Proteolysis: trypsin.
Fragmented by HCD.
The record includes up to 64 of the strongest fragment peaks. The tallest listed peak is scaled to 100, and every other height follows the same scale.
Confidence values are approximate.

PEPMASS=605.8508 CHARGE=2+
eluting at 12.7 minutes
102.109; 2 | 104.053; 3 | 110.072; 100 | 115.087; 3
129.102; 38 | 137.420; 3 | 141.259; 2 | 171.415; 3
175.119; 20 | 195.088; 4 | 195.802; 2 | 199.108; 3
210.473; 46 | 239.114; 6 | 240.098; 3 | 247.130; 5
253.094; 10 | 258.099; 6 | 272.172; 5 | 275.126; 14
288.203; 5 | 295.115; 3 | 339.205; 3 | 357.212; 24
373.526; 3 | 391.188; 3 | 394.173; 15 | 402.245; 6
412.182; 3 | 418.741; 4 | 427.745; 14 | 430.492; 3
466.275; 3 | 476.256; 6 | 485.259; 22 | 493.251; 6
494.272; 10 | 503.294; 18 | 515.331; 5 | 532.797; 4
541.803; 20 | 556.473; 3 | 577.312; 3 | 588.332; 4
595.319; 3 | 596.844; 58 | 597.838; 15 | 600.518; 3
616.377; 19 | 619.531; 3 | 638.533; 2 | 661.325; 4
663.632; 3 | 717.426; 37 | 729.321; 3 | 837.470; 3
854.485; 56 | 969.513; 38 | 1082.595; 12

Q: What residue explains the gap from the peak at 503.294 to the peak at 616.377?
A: The step is 113.083; leucine or isoleucine (L/I) has residue mass 113.084 and matches it.

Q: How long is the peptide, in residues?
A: It has 10 residues.

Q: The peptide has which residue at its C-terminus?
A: Arginine, written R.

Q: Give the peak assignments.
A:
  110.072 H immonium
  596.844 prec-H2O++
  854.485 y7
  969.513 y8
  717.426 y6
  357.212 b3
  485.259 y8++
  175.119 y1
  541.803 y9++
  616.377 y5
  503.294 y4
  427.745 y7++
  1082.595 y9
  494.272 b4
  253.094 int. DH
  239.114 int. HT
  288.203 y2
  418.741 y7-H2O++
  532.797 y9-H2O++
  577.312 b5-H2O
  466.275 a4
  595.319 b5
  339.205 b3-H2O

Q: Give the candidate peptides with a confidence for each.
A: KLDHTLSQIR, 99%

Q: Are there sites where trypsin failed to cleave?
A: No cut occurred after K1, so the count is 1.